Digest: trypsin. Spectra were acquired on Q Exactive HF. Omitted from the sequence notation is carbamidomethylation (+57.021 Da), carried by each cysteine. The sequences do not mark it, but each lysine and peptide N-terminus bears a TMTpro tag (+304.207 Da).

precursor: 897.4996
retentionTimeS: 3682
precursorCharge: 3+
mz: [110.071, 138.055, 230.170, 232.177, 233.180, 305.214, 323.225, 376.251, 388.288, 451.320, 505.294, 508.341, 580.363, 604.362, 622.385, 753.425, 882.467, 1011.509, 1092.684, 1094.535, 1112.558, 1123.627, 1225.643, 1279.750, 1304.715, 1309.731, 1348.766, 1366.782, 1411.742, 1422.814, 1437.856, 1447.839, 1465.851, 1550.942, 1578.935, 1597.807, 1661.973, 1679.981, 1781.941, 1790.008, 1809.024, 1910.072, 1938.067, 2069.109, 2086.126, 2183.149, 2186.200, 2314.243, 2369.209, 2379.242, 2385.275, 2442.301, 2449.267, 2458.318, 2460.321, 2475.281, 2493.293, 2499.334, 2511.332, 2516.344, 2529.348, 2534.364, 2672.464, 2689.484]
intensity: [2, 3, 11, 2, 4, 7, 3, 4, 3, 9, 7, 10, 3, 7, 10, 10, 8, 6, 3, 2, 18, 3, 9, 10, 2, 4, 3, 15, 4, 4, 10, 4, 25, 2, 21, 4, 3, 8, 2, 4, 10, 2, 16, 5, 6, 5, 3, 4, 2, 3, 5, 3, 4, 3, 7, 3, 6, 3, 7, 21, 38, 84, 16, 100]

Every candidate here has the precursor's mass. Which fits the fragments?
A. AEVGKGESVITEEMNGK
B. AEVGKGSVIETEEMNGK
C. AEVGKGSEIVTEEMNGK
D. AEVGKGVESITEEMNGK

A. Matched b and y ion counts: 23 for A, 18 for B, 19 for C and 20 for D.

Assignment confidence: 99%
Matched peaks:
- 305.214: whole tag
- 376.251: b1
- 451.320: y1
- 505.294: b2
- 508.341: y2
- 604.362: b3
- 622.385: y3
- 753.425: y4
- 882.467: y5
- 1011.509: y6
- 1112.558: y7
- 1225.643: y8
- 1279.750: b7
- 1348.766: b8-18
- 1366.782: b8
- 1411.742: y10
- 1437.856: a9
- 1447.839: b9-18
- 1465.851: b9
- 1550.942: a10
- 1578.935: b10
- 1597.807: y12
- 1661.973: b11-18
- 1679.981: b11
- 1809.024: b12
- 1910.072: a13
- 1938.067: b13
- 2069.109: b14
- 2183.149: b15
- 2186.200: y15